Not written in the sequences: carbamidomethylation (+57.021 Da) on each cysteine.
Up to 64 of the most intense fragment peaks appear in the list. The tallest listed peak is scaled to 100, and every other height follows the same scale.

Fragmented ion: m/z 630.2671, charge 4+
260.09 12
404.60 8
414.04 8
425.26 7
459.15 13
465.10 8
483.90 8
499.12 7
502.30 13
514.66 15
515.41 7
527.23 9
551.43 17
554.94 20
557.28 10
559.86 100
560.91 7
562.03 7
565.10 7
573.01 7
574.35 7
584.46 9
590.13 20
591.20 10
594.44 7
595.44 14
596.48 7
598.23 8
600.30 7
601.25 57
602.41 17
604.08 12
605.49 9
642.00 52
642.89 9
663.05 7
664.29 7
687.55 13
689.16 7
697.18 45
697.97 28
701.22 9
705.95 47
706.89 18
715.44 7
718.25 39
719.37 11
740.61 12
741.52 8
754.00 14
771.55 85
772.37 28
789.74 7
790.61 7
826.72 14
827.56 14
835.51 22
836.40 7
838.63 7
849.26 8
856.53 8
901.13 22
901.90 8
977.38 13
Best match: MQAQMQMQMQGGDTDSSTLGHHV, probability 0.99
PTMs: none
Formula: C99H160N32O37S4
Calculated monoisotopic mass: 2517.0505 Da
Share of listed intensity explained: 43%
Bond coverage: 9 of 22
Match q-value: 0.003
Protein: Septin-2 (Septin2, Q91Y81)
Position in protein: 339-361
Annotation:
260.09 12 b2
404.60 8 ?
414.04 8 ?
425.26 7 ?
459.15 13 b4
465.10 8 ?
483.90 8 ?
499.12 7 ?
502.30 13 ?
514.66 15 y15(3+)
515.41 7 ?
527.23 9 y10(2+)
551.43 17 ?
554.94 20 ?
557.28 10 ?
559.86 100 ?
560.91 7 ?
562.03 7 ?
565.10 7 ?
573.01 7 ?
574.35 7 ?
584.46 9 ?
590.13 20 b5
591.20 10 b5 iso1
594.44 7 ?
595.44 14 ?
596.48 7 ?
598.23 8 ?
600.30 7 ?
601.25 57 y17(3+)
602.41 17 ?
604.08 12 ?
605.49 9 ?
642.00 52 y13(2+)
642.89 9 ?
663.05 7 ?
664.29 7 ?
687.55 13 y19(3+)
689.16 7 ?
697.18 45 ?
697.97 28 ?
701.22 9 b6-NH3
705.95 47 y14(2+)
706.89 18 ?
715.44 7 ?
718.25 39 b6
719.37 11 b6 iso1
740.61 12 ?
741.52 8 ?
754.00 14 ?
771.55 85 y15(2+)
772.37 28 ?
789.74 7 ?
790.61 7 ?
826.72 14 ?
827.56 14 ?
835.51 22 y16(2+)
836.40 7 ?
838.63 7 ?
849.26 8 b7
856.53 8 ?
901.13 22 y17(2+)
901.90 8 ?
977.38 13 b8

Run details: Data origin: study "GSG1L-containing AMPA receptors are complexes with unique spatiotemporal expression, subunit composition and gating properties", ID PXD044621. The sample derives from Rattus norvegicus. Experimental condition: material: brain membranes; extract: affinity purified protein complexes, in-gel tryptic digest. The protein sample was treated with trypsin for digestion. Source instrument: LTQ Orbitrap Elite. Low-resolution MS/MS; allow 0.5 m/z on fragment masses.